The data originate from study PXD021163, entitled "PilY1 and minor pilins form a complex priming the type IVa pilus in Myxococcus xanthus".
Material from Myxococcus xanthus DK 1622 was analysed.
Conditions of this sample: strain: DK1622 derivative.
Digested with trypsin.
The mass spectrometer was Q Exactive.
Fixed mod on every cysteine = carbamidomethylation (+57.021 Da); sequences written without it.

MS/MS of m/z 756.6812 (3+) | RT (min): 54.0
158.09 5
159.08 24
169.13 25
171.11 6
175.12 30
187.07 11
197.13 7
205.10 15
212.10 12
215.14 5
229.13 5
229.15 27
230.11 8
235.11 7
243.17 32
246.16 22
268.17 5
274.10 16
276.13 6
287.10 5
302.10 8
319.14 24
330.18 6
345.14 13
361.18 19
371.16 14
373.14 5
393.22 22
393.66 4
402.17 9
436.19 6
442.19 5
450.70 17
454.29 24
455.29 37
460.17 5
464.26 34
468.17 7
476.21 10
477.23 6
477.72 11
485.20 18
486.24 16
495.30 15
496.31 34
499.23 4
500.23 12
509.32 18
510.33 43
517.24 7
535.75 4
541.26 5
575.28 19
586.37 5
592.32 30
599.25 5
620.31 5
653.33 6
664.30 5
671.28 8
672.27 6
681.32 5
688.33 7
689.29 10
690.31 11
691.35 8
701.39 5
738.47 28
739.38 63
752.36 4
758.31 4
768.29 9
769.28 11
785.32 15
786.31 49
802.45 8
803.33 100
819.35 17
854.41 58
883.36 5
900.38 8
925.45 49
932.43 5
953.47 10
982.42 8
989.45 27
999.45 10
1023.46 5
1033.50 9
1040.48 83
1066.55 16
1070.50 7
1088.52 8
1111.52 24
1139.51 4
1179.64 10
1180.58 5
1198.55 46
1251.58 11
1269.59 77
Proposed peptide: FGNPTGDNPVASADADFQAFAR (near certain)
Modifications: none
Elemental formula: C99H142N28O34
Error: -1.1 ppm
Matched intensity: 61%
Backbone bonds with an ion: 18 of 21
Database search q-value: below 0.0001
Species: Myxococcus xanthus
What each peak is: 175.12 [y1 +R], 246.16 [y2 +A], 393.22 [y3 +F], 464.26 [y4 +A], 592.32 [y5 +Q], 739.38 [y6 +F], 854.41 [y7 +D], 925.45 [y8 +A], 1040.48 [y9 +D], 1111.52 [y10 +A], 1198.55 [y11 +S], 1269.59 [y12 +A], 205.10 [b2 +FG], 319.14 [b3 +N], 517.24 [b5 +PT], 689.29 [b7 +GD], 803.33 [b8 +N], 900.38 [b9 +P], 999.45 [b10 +V], 158.09 [y1-NH3], 229.13 [y2-NH3], 1023.46 [y9-NH3], 1251.58 [y12-H2O], 499.23 [b5-H2O], 671.28 [b7-H2O], 785.32 [b8-H2O], 786.31 [b8-NH3], 883.36 [b9-NH3], 982.42 [b10-NH3], 1139.51 [b12-H2O], 159.08 [internal TG], 169.13 [internal PV-CO], 171.11 [internal VA], 187.07 [internal AD], 197.13 [internal PV], 212.10 [internal NP], 230.11 [internal ASA], 268.17 [internal PVA], 274.10 [internal TGD], 276.13 [internal FQ], 287.10 [internal GDN], 302.10 [internal DAD], 345.14 [internal ASAD], 371.16 [internal PTGD], 373.14 [internal ADAD], 485.20 [internal PTGDN], 541.26 [internal PVASAD]